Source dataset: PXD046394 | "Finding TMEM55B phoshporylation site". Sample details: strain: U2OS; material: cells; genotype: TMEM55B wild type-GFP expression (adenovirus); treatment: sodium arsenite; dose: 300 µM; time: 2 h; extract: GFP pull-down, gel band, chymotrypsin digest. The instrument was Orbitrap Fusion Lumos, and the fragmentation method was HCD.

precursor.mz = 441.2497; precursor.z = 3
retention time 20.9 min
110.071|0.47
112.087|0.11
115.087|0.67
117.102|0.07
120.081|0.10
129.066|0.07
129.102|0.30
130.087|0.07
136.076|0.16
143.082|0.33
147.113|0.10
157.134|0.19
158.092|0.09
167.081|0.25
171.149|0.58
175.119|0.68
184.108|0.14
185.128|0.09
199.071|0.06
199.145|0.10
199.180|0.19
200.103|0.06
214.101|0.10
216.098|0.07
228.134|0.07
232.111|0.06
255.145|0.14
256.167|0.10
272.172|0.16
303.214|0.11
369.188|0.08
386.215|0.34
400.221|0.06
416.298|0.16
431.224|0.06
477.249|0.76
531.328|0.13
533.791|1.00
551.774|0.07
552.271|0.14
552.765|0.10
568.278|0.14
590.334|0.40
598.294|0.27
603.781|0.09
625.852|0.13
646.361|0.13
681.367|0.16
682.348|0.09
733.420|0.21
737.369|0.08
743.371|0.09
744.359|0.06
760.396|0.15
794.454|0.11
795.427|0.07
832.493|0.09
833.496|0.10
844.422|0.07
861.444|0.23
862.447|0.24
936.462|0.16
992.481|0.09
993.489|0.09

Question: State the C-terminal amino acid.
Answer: Arginine, R.

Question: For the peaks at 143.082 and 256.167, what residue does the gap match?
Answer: A difference of 113.085 is observed; it matches leucine or isoleucine (L/I), residue mass 113.084.

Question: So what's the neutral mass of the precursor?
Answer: From (m/z − 1.00728) × 3 we get 1320.727 Da.

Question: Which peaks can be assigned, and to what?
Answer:
175.119 y1 +R
272.172 y2 +P
386.215 y3 +N
598.294 y5 +PD
477.249 y8^2 +AQR
533.791 y9^2 +I
590.334 y10^2 +I
625.852 y11^2 +A
143.082 b2 +AA
256.167 b3 +I
158.092 y1-17
255.145 y2-17
369.188 y3-17
737.369 y6-17
936.462 y8-17
115.087 a2
157.134 int AI-28
185.128 int AI
200.103 int AQ
112.087 R-17 immonium

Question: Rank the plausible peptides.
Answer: AAIIAQRPDNPR, secure, 99%

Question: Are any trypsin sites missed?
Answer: None present.

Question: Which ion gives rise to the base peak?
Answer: m/z 533.791 is identified as y9^2, representing the last 9 residues (IAQRPDNPR), charge 2+.

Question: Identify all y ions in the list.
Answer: y1, y2, y3, y5, y8, y9, y10 and y11.

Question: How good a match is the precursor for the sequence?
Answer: Error +0.8 ppm vs. calculated m/z 441.2494.